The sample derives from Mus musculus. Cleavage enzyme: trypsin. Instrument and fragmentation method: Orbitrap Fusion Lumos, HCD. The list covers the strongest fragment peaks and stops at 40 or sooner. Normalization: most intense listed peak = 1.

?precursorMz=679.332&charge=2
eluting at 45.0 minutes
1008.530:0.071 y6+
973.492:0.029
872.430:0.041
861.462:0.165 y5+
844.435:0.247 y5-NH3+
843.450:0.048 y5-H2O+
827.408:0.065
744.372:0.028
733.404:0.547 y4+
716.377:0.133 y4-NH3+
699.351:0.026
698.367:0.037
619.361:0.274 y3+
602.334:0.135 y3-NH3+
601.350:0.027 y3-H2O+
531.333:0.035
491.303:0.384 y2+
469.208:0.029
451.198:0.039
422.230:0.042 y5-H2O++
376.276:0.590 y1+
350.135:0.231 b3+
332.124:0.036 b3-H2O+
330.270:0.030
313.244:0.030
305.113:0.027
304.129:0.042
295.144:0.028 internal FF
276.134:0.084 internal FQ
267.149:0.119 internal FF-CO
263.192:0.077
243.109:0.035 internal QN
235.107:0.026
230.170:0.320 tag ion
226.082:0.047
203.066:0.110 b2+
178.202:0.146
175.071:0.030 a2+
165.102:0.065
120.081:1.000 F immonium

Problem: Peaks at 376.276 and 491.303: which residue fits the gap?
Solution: Here the gap is 115.027, a match for aspartate (D) with its residue mass of 115.027.

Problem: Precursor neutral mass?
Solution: 1356.649 Da. Working: subtract the proton mass 1.00728 from the m/z, then multiply by 2.

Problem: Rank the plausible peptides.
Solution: SDFFQNQDK[+229.1629]
Conf.: 0.99
Competing matches: n/a